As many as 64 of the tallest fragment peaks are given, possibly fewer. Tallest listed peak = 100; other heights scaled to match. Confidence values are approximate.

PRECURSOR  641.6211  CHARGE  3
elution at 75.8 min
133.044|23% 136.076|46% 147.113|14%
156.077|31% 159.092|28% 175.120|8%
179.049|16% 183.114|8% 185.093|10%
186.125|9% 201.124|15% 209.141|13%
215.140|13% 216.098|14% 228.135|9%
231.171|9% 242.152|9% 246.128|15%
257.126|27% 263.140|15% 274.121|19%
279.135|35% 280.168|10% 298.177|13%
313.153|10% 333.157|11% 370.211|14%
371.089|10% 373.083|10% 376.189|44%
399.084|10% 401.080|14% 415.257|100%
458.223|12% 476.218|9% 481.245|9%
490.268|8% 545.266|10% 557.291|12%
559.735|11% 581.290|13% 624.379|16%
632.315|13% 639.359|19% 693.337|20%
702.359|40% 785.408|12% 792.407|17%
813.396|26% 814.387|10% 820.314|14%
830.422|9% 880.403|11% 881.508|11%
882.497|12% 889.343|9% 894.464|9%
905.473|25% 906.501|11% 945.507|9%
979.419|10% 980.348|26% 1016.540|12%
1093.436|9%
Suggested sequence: KEAESC(cam)DC(cam)IQGFQLTH (50%) / KEAESC(cam)DC(cam)LQGFQLTH (50%)
These differ only by I and L, which have the same mass.
Neutral mass: 1921.841 Da
Marked peaks (best match):
mz,ion
156.077,y(1)+
257.126,y(2)+
370.211,y(3)+
702.359,y(6)+
830.422,y(7)+
458.223,b(4)+
545.266,b(5)+
820.314,b(7)+
980.348,b(8)+
1093.436,b(9)+
481.245,y(4)-NH3+
813.396,y(7)-NH3+
333.157,QGF internal
490.268,FQLT internal
133.044,imm(C(cam))

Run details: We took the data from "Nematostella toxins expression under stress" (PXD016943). Source species: Nematostella vectensis. Conditions of this sample: material: whole polyps (3 females pooled); strain: North Carolina population; treatment: control (20 °C, normal conditions). The digest was prepared with trypsin. These are HCD spectra acquired on Q Exactive.